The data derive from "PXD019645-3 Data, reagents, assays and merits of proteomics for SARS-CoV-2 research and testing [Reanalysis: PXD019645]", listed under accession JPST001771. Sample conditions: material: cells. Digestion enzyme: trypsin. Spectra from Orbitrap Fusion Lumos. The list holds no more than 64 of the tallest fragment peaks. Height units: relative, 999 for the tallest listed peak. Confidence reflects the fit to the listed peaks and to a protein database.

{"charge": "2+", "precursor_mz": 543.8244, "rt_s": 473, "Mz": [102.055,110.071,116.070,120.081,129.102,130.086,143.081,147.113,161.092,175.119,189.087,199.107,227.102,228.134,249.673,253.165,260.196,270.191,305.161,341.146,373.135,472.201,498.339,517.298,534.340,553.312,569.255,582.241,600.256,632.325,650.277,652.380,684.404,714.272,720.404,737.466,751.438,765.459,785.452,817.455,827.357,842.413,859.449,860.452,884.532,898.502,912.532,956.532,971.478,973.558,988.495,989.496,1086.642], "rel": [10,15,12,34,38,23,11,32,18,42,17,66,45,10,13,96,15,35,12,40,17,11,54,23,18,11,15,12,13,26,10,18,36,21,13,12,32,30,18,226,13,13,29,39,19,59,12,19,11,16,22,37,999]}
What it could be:
1. IRPGEVLFR | 99%
Mods: none
Chemical formula: C50H83N15O12
Monoisotopic mass: 1085.6346 Da
Error: -0.3 ppm
Bonds covered: 7 of 8
Annotated peaks:
* 175.119 = y1 +R
* 534.340 = y4 +VLF
* 720.404 = y6 +GE
* 817.455 = y7 +P
* 973.558 = y8 +R
* 270.191 = b2 +IR
* 553.312 = b5 +PGE
* 652.380 = b6 +V
* 765.459 = b7 +L
* 912.532 = b8 +F
* 305.161 = y2-NH3
* 956.532 = y8-NH3
* 253.165 = b2-NH3
* 737.466 = a7
* 884.532 = a8
* 1086.642 = precursor
* 102.055 = immonium E
* 120.081 = immonium F